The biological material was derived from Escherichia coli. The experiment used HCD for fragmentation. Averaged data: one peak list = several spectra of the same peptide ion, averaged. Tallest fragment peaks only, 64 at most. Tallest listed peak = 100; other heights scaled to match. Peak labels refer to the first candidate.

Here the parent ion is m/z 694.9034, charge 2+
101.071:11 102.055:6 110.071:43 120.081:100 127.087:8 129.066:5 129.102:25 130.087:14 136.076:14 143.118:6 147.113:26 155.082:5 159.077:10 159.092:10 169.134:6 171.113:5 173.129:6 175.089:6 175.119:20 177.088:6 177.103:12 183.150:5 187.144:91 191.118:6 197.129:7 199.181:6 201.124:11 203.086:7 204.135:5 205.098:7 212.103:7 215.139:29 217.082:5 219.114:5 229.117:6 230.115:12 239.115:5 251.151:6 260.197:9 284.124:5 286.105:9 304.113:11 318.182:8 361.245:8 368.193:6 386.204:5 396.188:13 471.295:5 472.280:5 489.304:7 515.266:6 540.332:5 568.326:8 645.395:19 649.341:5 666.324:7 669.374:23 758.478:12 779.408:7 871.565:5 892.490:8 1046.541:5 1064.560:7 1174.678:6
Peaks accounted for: 147.113 is y1, 260.197 is y2, 361.245 is y3, 489.304 is y4, 645.395 is y6, 758.478 is y7, 871.565 is y8, 1174.678 is y11, 215.139 is b2, 129.102 is y1-H2O, 130.087 is y1-NH3, 471.295 is y4-H2O, 472.280 is y4-NH3, 197.129 is b2-H2O, 187.144 is a2, 286.105 is internal SSE-H2O, 304.113 is internal SSE, 386.204 is internal GVQT, 101.071 is Imm-Q, 102.055 is Imm-E
Peptide candidates:
1) TLSSEIIGVQTLK (secure)
Mods: none
Calculated monoisotopic mass: 1387.7922 Da
Explained intensity: 40%
Protein: Alanine racemase, catabolic (dadX, P29012)
Position in protein: 234-246
Species: Escherichia coli